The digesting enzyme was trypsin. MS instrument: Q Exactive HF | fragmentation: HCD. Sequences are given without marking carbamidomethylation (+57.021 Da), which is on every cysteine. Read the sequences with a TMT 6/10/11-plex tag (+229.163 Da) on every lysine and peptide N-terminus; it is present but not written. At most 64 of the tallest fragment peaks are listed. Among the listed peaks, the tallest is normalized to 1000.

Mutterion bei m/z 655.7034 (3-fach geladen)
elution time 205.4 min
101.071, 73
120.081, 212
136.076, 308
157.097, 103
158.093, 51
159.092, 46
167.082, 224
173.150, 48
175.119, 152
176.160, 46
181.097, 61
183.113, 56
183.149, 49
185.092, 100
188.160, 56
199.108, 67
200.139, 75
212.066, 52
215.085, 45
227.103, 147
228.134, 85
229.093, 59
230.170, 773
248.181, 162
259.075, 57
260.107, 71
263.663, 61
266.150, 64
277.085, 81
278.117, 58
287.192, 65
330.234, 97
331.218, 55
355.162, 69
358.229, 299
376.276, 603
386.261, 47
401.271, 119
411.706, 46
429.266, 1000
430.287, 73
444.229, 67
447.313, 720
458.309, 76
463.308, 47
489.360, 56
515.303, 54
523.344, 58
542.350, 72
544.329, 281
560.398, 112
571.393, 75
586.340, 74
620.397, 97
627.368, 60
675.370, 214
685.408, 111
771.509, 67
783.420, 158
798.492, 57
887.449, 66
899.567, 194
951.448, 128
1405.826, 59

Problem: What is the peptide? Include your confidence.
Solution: TVNMM(+15.99)ELINNIAK, probability 98%

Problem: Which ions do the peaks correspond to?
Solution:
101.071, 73 ?
120.081, 212 ?
136.076, 308 ?
157.097, 103 ?
158.093, 51 ?
159.092, 46 ?
167.082, 224 ?
173.150, 48 ?
175.119, 152 ?
176.160, 46 ?
181.097, 61 ?
183.113, 56 ?
183.149, 49 ?
185.092, 100 ?
188.160, 56 ?
199.108, 67 ?
200.139, 75 ?
212.066, 52 ?
215.085, 45 ?
227.103, 147 ?
228.134, 85 ?
229.093, 59 ?
230.170, 773 cleaved tag
248.181, 162 ?
259.075, 57 ?
260.107, 71 ?
263.663, 61 ?
266.150, 64 ?
277.085, 81 ?
278.117, 58 ?
287.192, 65 ?
330.234, 97 ?
331.218, 55 b1
355.162, 69 ?
358.229, 299 ?
376.276, 603 y1
386.261, 47 ?
401.271, 119 ?
411.706, 46 ?
429.266, 1000 ?
430.287, 73 b2
444.229, 67 ?
447.313, 720 y2
458.309, 76 ?
463.308, 47 ?
489.360, 56 ?
515.303, 54 ?
523.344, 58 ?
542.350, 72 ?
544.329, 281 b3
560.398, 112 y3
571.393, 75 ?
586.340, 74 ?
620.397, 97 ?
627.368, 60 ?
675.370, 214 b4
685.408, 111 ?
771.509, 67 ?
783.420, 158 ?
798.492, 57 ?
887.449, 66 b6-CH4SO
899.567, 194 ?
951.448, 128 b6
1405.826, 59 ?

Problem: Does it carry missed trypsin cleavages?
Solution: The peptide contains none.

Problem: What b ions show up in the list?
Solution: b1, b2, b3, b4 and b6.

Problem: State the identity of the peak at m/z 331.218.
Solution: The peak at m/z 331.218 belongs to b1, i.e. the first residue (T), charge 1+.

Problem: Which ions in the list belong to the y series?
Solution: y1, y2 and y3.